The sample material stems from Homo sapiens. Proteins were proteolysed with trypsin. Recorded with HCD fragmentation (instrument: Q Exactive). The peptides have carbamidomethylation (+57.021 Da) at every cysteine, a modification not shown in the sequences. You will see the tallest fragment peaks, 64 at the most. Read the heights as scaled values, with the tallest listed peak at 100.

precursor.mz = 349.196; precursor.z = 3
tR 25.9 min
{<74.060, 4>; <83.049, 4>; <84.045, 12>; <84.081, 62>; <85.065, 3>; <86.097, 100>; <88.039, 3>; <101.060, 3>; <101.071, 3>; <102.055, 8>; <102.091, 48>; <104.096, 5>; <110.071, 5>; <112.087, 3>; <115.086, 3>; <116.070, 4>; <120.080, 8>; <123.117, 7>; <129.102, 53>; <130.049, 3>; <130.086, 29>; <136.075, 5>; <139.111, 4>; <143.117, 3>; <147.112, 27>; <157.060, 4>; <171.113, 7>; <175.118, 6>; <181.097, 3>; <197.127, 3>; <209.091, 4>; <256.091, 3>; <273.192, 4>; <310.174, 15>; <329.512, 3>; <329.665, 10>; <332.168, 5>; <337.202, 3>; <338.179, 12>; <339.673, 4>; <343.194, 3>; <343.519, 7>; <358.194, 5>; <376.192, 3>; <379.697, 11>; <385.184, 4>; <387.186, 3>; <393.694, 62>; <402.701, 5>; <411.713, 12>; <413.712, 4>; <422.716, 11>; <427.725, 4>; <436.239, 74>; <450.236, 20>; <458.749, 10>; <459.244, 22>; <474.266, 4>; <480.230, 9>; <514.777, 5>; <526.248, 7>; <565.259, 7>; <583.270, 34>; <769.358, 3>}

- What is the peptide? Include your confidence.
  SREREQIK, 95%

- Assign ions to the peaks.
  y1²⁺ 74.060, imm. E-H2O 84.045, imm. K-NH3 84.081, imm. L/I 86.097, imm. Q 101.071, imm. E 102.055, imm. R-NH3 112.087, y1-H2O 129.102, y1-NH3 130.086, y1 147.112, b5²⁺ 329.665, y5²⁺ 337.202, p-H2O³⁺ 343.194, p-NH3³⁺ 343.519, b6-NH3²⁺ 385.184, b6²⁺ 393.694, b7²⁺ 450.236, b6-NH3 769.358

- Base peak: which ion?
  m/z: 86.097 | Ion: imm. L/I | Description: the immonium ion of leucine or isoleucine

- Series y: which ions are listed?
  y1 and y5.

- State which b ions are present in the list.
  b5, b6 and b7.

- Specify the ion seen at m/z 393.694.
  Ion b6²⁺ is the peak at m/z 393.694: the first 6 residues (SREREQ), charge 2+.